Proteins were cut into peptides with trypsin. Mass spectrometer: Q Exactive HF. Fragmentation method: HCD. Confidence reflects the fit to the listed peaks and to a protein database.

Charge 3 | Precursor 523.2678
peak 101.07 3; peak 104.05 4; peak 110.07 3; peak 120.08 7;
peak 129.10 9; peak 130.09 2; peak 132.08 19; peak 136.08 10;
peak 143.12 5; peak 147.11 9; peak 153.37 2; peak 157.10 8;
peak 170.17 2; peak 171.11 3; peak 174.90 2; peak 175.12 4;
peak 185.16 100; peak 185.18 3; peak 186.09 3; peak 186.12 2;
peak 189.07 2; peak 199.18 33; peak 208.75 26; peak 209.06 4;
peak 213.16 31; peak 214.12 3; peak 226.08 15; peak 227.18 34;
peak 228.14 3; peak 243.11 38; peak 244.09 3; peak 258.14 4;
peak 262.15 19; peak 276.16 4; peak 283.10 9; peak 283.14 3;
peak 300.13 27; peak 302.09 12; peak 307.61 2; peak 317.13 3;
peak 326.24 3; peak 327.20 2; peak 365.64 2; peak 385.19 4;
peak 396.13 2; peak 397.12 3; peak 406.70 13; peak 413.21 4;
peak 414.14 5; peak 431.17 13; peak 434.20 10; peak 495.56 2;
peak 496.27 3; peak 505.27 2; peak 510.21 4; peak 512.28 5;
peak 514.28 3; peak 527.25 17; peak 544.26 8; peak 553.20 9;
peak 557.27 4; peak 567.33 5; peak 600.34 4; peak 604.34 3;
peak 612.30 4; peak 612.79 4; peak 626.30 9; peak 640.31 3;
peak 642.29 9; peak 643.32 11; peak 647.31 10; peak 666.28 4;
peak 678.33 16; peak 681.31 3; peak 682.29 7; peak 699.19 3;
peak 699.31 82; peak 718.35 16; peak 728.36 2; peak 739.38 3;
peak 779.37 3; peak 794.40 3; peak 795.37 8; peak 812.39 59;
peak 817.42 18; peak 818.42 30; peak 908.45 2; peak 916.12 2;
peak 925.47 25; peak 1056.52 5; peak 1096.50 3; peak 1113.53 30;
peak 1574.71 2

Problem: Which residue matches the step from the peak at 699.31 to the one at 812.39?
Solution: The spacing of 113.08 matches leucine or isoleucine (L/I), whose residue mass is 113.08.

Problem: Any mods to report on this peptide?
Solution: No reportable modification.

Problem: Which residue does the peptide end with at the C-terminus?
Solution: Lysine (K)

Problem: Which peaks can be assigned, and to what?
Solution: 101.07: Imm-Q, 104.05: Imm-M, 110.07: Imm-H, 129.10: y1-H2O, 130.09: y1-NH3, 143.12: int LG-CO, 147.11: y1, 171.11: int LG, 185.16: a2, 186.09: int QG, 186.12: int VN-CO, 189.07: int GM, 199.18: int IL-CO, 213.16: b2, 214.12: int VN, 227.18: int IL, 243.11: int NQ, 258.14: y2-H2O, 276.16: y2, 300.13: int NQG, 317.13: int QGM, 327.20: b3, 406.70: y7^2, 413.21: y3, 431.17: int NQGM, 512.28: b5, 527.25: y4, 557.27: y10^2, 612.30: y11-H2O^2, 612.79: y11-NH3^2, 626.30: b6-NH3, 642.29: y5, 643.32: b6, 678.33: y12^2, 682.29: y6-NH3, 699.31: y6, 739.38: b7-NH3, 795.37: y7-NH3, 812.39: y7, 908.45: y8-NH3, 925.47: y8, 1056.52: y9, 1096.50: y10-NH3, 1113.53: y10

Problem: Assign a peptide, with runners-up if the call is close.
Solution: {"LVNQGMILGDNHEK": "99%"}

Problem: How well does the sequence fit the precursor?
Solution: The calculated value is m/z 523.2681, and the resulting error is -0.5 ppm.

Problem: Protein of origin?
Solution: Leucine--tRNA ligase (leuS, A0A3Q8CMI0, Liquorilactobacillus nagelii), residues 563 to 576; the same sequence is also encoded elsewhere (other genes: 1).